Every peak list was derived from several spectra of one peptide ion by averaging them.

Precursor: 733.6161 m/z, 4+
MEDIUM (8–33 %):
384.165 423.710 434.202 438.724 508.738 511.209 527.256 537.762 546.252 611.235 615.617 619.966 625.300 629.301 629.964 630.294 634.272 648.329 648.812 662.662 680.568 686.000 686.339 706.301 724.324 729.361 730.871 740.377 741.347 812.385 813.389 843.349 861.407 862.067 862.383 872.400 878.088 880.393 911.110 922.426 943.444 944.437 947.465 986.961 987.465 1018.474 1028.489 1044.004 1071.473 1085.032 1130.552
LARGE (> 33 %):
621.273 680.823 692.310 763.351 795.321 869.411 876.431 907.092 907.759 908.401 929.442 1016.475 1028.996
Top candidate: LVHDMLHIDPARPETC[Carbamidomethyl]VALAAMWER [strong, 90%]
Modifications: carbamidomethylation on C16 | Elemental formula: C128H203N37O36S3 | Matched intensity: 42% | Backbone bonds with an ion: 11 of 24 | Order not fixed by the main ion series: L1-V2, D4-H7, P10-C16, M22-R25
Peak identities: 423.710 -> b7^2; 438.724 -> y7^2; 537.762 -> b9^2; 619.966 -> y16^3; 621.273 -> y4; 629.301 -> b16^3; 680.568 -> y23^4; 680.823 -> y23^4+i; 686.000 -> b18^3; 686.339 -> b18^3+i; 692.310 -> y5; 729.361 -> prec-NH3^4; 763.351 -> y6; 861.407 -> y22^3; 872.400 -> y15-NH3^2; 876.431 -> y7; 907.092 -> y23^3; 929.442 -> y16^2; 943.444 -> b16^2; 947.465 -> y8; 986.961 -> y17^2; 987.465 -> y17^2+i; 1028.489 -> b18^2; 1028.996 -> b18^2+i; 1085.032 -> b19^2

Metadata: Taxonomy: Zea mays. Dissociation method: CID.